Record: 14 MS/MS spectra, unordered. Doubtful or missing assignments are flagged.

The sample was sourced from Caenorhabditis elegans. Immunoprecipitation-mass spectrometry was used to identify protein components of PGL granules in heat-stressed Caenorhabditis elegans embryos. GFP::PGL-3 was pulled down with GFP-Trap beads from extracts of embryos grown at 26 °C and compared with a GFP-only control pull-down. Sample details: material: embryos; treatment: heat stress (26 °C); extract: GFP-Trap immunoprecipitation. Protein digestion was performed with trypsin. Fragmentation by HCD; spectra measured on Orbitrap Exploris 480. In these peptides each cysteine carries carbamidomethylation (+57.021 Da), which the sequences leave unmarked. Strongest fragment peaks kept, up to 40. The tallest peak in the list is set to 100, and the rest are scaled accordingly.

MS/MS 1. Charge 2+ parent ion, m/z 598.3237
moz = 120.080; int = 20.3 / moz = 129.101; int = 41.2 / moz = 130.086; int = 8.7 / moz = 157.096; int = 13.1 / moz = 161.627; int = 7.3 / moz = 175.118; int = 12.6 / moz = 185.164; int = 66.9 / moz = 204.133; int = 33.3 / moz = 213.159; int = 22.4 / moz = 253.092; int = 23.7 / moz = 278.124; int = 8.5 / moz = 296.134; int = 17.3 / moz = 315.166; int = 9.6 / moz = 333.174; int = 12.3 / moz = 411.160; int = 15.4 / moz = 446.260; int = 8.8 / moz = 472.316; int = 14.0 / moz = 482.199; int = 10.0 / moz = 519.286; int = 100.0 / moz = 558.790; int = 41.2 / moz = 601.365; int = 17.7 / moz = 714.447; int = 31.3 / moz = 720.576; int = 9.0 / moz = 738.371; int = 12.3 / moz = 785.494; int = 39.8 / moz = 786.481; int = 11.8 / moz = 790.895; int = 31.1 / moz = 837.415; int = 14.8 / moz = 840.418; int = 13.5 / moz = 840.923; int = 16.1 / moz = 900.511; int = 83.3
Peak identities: y(1) +R at 175.118, y(4) +IAI at 472.316, y(5) +E at 601.365, y(6) +L at 714.447, y(8) +DA at 900.511, y(9)^2 +H at 519.286, b(3) +GTH at 296.134, b(4) +D at 411.160, b(5) +A at 482.199, b(8) +LEI at 837.415, b(3)-H2O at 278.124, HD internal at 253.092
Suggested sequence: GTHDALEIAIR
Certainty: 99%

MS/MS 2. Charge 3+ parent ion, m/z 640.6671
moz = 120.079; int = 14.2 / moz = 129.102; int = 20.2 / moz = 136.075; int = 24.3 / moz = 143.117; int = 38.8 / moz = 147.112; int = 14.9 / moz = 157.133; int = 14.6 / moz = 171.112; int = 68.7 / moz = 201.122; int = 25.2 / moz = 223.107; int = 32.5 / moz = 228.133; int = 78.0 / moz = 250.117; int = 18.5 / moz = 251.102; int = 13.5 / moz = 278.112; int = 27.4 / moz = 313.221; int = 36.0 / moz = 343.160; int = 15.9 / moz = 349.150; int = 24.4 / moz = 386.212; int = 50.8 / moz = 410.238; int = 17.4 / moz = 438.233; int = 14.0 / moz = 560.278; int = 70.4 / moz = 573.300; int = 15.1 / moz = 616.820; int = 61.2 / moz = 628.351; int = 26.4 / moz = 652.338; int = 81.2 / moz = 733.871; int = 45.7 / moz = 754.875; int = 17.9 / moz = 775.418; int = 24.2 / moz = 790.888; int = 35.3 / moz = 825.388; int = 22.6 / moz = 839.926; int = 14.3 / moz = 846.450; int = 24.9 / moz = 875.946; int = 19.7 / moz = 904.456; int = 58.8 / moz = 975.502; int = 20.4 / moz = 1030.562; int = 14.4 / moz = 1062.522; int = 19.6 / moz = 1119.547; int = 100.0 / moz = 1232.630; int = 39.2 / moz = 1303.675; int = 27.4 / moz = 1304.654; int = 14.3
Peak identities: y(1) +K at 147.112, y(13)^2 at 754.875, y(15)^2 +GL at 839.926, b(2) +LG at 171.112, y(1)-H2O at 129.102, y(7)-H2O at 846.450, a(2) at 143.117, F immonium at 120.079
Suggested sequence: LGAGLSDAEEIKSHAFFK
Certainty: 60%
Other possibilities: another sequence or form - 40%

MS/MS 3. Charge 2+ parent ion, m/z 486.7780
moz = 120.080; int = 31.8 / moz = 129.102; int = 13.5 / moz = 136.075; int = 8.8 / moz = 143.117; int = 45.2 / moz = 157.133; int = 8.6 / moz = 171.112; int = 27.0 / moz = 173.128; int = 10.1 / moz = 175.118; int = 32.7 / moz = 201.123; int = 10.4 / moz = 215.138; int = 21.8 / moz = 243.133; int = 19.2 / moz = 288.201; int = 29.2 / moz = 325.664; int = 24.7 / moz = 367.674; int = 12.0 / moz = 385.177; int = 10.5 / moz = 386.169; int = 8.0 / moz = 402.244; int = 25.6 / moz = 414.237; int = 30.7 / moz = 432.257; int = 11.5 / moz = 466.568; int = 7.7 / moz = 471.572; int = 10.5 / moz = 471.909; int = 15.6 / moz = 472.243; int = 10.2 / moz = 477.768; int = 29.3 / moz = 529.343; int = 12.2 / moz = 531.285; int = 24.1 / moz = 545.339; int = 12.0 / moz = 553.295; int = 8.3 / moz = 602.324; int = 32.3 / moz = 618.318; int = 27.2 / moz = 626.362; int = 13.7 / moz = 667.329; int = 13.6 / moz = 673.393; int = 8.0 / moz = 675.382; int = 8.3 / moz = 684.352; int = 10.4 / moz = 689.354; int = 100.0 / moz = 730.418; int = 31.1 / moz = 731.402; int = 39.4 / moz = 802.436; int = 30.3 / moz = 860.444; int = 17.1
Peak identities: y(1) +R at 175.118, y(4) +GVA at 402.244, y(5) +E at 531.285, y(6) +A at 602.324, y(7) +S at 689.354, y(8) +L at 802.436, b(2) +GL at 171.112, b(6)-H2O at 553.295, a(2) at 143.117, p-H2O^2 at 477.768, LS-CO internal at 173.128, LS internal at 201.123
Suggested sequence: GLLSAEGVAR
Certainty: 99%

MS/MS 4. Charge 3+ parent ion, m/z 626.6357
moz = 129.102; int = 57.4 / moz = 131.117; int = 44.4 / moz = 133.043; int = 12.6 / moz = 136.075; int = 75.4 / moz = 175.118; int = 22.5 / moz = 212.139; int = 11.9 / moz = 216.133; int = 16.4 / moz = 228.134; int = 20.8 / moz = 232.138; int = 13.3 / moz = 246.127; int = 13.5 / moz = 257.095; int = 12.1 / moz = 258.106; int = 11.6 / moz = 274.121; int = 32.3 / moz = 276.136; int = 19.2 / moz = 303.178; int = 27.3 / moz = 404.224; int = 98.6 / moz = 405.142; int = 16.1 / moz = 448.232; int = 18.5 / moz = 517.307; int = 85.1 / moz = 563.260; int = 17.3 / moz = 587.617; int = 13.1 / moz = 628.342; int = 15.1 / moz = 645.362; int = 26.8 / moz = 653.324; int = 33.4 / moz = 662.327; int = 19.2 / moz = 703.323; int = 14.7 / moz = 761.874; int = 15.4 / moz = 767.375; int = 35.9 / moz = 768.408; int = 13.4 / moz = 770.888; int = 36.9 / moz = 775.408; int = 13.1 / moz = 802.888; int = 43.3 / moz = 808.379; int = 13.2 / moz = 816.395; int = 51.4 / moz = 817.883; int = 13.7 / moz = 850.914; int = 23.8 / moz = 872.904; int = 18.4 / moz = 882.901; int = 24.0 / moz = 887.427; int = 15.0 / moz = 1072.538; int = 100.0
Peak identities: y(1) +R at 175.118, y(3) +CL at 448.232, y(4) +D at 563.260, y(5) +V at 662.327, y(6) +L at 775.408, y(9) +PAE at 1072.538, y(13)^2 at 767.375, y(14)^2 +A at 802.888, y(15)^2 +C at 882.901, b(2) +IC at 274.121, y(7)-NH3 at 887.427, y(14)-CH4SO^2 at 770.888, a(2) at 246.127, AGE internal at 258.106, AGEM(+15.99) internal at 405.142, C(cam) immonium at 133.043
Suggested sequence: ICAGEM(+15.99)KPAELVDCLR
Certainty: 99%

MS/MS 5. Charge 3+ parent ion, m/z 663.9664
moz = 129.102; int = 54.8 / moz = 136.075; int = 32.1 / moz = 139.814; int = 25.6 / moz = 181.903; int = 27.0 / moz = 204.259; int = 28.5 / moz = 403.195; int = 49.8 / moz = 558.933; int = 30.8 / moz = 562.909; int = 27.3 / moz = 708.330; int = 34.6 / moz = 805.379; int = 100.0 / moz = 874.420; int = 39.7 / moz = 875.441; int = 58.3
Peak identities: y(6) at 708.330, y(7) +P at 805.379, y(7)^2 at 403.195, Y immonium at 136.075
Suggested sequence: KYELECSSSTPDSFPSR
Certainty: 60%
Other possibilities: another sequence or form - 40%

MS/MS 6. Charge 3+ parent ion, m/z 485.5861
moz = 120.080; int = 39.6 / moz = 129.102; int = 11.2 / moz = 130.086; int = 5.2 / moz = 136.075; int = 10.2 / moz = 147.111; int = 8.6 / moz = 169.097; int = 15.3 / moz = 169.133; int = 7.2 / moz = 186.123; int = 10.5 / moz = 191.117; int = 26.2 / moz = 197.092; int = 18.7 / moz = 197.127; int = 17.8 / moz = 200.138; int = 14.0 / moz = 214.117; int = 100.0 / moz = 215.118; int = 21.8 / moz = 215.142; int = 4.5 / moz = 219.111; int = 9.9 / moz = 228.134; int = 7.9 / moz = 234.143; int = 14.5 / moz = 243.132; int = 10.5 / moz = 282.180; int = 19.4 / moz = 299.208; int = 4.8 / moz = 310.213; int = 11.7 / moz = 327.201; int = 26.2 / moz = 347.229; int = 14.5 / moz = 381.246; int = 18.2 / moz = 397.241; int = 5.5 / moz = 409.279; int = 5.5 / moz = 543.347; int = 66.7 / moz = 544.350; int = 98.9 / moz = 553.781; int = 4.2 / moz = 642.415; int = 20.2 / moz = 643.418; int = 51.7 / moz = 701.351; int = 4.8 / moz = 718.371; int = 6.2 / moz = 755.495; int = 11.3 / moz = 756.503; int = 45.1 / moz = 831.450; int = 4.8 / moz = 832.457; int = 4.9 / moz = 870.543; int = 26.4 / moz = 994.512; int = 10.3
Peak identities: y(1) +K at 147.111, y(6) at 718.371, y(7) +L at 831.450, y(8) +Y at 994.512, b(2) +AF at 219.111, y(1)-H2O at 129.102, y(1)-NH3 at 130.086, a(2) at 191.117, F immonium at 120.080, Y immonium at 136.075, y(7) iso1 at 832.457
Suggested sequence: AFLEYLQEEGKK
Certainty: 90%

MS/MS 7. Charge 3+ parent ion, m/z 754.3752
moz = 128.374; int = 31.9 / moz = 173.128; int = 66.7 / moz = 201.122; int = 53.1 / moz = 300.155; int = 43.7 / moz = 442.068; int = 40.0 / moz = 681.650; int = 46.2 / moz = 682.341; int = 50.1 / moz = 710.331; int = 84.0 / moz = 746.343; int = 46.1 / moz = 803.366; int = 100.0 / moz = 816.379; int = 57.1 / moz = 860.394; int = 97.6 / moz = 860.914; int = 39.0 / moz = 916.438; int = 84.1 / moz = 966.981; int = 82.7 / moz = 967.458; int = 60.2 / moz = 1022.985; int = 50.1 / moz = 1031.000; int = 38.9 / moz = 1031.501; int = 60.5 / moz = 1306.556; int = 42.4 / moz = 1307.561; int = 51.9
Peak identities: y(6) at 816.379, y(10) at 1306.556, y(11)^2 +I at 710.331, y(13)^2 +DA at 803.366, y(15)^2 +LL at 916.438, y(16)^2 +T at 966.981, y(17)^2 +Q at 1031.000, b(2) +VT at 201.122, a(2) at 173.128, LDA internal at 300.155, y(17)^2 iso1 at 1031.501, y(10) iso1 at 1307.561
Suggested sequence: VTQTLLDAISCKDFETYTR
Certainty: 90%

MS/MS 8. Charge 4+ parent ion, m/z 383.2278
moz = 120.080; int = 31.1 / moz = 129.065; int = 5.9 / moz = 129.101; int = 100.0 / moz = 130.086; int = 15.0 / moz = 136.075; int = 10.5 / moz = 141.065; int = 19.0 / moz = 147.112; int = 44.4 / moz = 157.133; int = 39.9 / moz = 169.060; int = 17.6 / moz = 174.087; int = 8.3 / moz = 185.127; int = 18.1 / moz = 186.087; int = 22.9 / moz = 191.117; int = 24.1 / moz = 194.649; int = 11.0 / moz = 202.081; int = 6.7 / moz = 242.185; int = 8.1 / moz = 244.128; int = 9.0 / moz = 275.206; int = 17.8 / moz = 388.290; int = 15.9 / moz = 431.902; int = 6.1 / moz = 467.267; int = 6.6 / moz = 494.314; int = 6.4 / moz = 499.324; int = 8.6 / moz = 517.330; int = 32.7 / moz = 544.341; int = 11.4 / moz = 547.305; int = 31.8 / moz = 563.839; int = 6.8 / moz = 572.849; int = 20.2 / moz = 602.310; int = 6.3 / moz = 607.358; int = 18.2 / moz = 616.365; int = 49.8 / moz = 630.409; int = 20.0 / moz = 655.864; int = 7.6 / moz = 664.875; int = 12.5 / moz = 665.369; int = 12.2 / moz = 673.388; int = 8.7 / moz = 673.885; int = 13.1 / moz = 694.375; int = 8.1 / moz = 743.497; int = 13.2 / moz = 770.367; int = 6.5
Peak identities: y(1) +K at 147.112, y(2) +K at 275.206, y(3) +L at 388.290, y(3)^2 at 194.649, y(4) +E at 517.330, y(5) +I at 630.409, y(6) +L at 743.497, y(9)^2 +TDK at 544.341, y(10)^2 +G at 572.849, y(11)^2 +S at 616.365, y(12)^2 +N at 673.388, b(2) +LA at 185.127, y(1)-H2O at 129.101, y(1)-NH3 at 130.086, y(4)-H2O at 499.324, y(10)-H2O^2 at 563.839, y(11)-H2O^2 at 607.358, y(12)-NH3^2 at 664.875, b(8)-NH3 at 770.367, a(2) at 157.133, NS-CO internal at 174.087, AN internal at 186.087, NS internal at 202.081, KL internal at 242.185, DK internal at 244.128, y(12)^2 iso1 at 673.885
Suggested sequence: LANSGTDKLIELKK
Certainty: 99%

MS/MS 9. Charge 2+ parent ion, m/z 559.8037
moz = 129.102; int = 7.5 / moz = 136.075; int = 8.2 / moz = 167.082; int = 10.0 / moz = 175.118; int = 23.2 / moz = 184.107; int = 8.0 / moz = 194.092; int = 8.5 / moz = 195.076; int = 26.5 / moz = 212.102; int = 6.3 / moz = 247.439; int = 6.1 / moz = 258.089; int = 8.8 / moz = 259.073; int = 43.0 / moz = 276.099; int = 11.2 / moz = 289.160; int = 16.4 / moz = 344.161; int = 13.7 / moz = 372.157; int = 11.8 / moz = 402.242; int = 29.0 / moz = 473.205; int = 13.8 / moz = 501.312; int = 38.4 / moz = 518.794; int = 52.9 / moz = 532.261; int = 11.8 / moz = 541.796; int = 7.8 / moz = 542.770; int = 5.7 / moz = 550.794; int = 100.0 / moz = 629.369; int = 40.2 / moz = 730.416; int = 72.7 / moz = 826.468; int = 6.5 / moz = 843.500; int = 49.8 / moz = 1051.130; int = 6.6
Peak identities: y(1) +R at 175.118, y(2) +N at 289.160, y(3) +I at 402.242, y(4) +V at 501.312, y(5) +Q at 629.369, y(6) +T at 730.416, y(7) +I at 843.500, b(2) +QM(+15.99) at 276.099, y(7)-NH3 at 826.468, b(2)-CH4SO at 212.102, b(2)-H2O at 258.089, b(2)-NH3 at 259.073, b(3)-NH3 at 372.157, b(4)-NH3 at 473.205, p-H2O^2 at 550.794
Suggested sequence: QM(+15.99)ITQVINR
Certainty: 99%

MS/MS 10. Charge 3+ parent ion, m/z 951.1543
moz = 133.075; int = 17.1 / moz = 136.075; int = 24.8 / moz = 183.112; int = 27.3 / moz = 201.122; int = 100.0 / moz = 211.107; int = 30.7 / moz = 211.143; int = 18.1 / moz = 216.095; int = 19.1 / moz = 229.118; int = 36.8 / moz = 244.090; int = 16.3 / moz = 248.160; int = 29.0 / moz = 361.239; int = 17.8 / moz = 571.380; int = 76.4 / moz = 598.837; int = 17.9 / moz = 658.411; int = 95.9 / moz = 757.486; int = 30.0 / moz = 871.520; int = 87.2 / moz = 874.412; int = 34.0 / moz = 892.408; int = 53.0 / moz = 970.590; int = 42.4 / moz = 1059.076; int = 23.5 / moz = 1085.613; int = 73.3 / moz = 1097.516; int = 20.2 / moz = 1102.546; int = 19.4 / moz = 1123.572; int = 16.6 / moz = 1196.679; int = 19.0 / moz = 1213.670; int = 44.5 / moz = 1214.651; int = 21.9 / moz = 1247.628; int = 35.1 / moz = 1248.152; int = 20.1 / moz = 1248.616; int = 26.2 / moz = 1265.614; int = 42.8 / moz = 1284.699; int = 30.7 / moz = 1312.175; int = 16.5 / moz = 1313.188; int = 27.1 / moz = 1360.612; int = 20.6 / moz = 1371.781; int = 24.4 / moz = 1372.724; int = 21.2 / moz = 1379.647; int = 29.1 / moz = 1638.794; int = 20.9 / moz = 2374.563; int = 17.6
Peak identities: y(2) +TK at 248.160, y(3) +L at 361.239, y(5) +PL at 571.380, y(6) +S at 658.411, y(7) +V at 757.486, y(8) +N at 871.520, y(9) +V at 970.590, y(10) +D at 1085.613, y(11) +Q at 1213.670, y(12) +A at 1284.699, y(22)^2 at 1247.628, y(23)^2 +E at 1312.175, b(2) +EV at 229.118, b(7) at 892.408, b(9) +PL at 1102.546, b(10) +Y at 1265.614, b(11) +N at 1379.647, b(14) +TSA at 1638.794, b(19)^2 at 1097.516, y(11)-NH3^2 at 598.837, b(2)-H2O at 211.107, b(7)-H2O at 874.412, a(2) at 201.122, PL internal at 211.143, NT internal at 216.095, QD internal at 244.090, Y immonium at 136.075
Suggested sequence: EVESYQRPLYNTSAQDVNVSPLLTK
Certainty: 99%

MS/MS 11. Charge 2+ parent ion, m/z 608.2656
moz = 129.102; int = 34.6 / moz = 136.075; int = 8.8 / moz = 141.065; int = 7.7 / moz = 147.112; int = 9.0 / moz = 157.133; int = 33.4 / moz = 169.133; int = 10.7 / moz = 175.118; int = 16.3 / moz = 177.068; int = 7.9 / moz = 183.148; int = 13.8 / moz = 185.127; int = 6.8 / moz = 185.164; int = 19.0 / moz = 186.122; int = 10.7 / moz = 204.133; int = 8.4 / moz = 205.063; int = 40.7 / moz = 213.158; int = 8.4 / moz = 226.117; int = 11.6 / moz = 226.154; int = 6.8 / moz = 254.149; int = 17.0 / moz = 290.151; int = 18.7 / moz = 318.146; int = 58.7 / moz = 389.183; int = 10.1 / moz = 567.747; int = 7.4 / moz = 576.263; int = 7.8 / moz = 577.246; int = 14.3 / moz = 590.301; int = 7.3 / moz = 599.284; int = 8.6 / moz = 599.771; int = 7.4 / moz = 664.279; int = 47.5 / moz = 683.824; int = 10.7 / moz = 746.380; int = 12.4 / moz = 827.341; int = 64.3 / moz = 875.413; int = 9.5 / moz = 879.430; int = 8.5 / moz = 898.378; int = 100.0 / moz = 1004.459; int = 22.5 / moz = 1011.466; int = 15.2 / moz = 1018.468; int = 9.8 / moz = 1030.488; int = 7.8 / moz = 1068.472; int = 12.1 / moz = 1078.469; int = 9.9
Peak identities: y(1) +R at 175.118, y(4) +CQN at 577.246, y(5) +S at 664.279, y(6) +Y at 827.341, y(7) +A at 898.378, y(8) +L at 1011.466, b(2) +M(+15.99)G at 205.063, b(3) +L at 318.146, b(4) +A at 389.183, b(2)-CH4SO at 141.065, b(3)-CH4SO at 254.149, a(2) at 177.068, a(3) at 290.151, p-CH4SO^2 at 576.263, LA-CO internal at 157.133, LA internal at 185.127, Y immonium at 136.075
Suggested sequence: M(+15.99)GLAYSCQNR
Certainty: 99%

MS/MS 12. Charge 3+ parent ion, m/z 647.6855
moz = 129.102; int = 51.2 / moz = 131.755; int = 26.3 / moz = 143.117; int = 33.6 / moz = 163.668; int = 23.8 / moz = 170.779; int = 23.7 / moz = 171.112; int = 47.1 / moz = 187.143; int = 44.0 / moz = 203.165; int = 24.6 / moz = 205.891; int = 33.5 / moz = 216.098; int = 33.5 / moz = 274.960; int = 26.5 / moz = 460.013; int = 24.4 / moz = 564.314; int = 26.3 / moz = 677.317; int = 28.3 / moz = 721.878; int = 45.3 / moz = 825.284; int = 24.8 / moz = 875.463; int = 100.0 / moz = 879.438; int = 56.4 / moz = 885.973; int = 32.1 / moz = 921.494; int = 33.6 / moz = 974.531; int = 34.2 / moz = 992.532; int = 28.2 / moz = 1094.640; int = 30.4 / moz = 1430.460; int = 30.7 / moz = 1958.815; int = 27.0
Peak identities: y(4) at 564.314, y(7) +PVD at 875.463, y(8) +V at 974.531, y(15)^2 at 885.973, y(16)^2 +A at 921.494, b(2) +VA at 171.112, a(2) at 143.117
Suggested sequence: VATNLPNEKVPVDFEIR
Certainty: 90%

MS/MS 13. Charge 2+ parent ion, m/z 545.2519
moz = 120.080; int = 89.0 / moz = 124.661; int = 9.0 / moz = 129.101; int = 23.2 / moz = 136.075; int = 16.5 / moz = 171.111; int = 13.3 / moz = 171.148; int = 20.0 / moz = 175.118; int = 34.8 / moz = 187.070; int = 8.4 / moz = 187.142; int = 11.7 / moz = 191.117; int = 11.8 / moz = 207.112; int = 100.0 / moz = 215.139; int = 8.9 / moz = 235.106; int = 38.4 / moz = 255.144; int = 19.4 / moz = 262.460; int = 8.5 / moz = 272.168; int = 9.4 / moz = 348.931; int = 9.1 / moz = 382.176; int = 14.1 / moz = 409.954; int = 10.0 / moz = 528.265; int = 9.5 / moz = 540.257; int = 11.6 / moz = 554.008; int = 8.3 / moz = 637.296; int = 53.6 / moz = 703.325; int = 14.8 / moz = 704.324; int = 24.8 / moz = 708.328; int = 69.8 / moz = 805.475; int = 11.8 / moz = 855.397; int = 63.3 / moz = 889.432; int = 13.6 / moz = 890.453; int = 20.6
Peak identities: y(1) +R at 175.118, y(5) at 637.296, y(6) +A at 708.328, y(7) +F at 855.397, b(2) +SF at 235.106, b(3) +F at 382.176, a(2) at 207.112, F immonium at 120.080
Suggested sequence: SFFAAEFDR
Certainty: 95%

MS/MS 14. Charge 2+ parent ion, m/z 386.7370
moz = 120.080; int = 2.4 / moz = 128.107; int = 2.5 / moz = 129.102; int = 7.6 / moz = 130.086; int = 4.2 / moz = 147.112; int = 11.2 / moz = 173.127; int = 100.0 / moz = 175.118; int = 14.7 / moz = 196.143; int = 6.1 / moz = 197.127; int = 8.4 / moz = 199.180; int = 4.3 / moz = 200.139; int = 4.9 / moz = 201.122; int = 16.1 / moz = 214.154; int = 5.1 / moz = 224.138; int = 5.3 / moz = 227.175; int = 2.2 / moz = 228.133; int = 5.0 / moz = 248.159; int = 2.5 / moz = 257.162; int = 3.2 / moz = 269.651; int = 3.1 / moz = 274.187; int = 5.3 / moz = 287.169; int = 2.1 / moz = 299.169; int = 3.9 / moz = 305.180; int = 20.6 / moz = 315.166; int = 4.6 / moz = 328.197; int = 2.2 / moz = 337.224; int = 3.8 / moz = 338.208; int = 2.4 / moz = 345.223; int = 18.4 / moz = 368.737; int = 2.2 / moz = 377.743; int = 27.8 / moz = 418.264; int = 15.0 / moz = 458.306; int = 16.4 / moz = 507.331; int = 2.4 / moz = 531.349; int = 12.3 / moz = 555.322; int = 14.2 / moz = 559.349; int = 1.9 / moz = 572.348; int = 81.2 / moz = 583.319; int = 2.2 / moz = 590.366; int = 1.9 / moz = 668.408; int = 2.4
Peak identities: y(1) +R at 175.118, y(2) +V at 274.187, y(3) +A at 345.223, y(4) +L at 458.306, y(5) +N at 572.348, b(2) +SL at 201.122, b(3) +N at 315.166, y(2)-NH3 at 257.162, y(3)-NH3 at 328.197, y(5)-NH3 at 555.322, y(6)-NH3 at 668.408, a(2) at 173.127, a(3) at 287.169, LN-CO internal at 200.139, LN internal at 228.133, NLA internal at 299.169
Suggested sequence: SLNLAVR
Certainty: 95%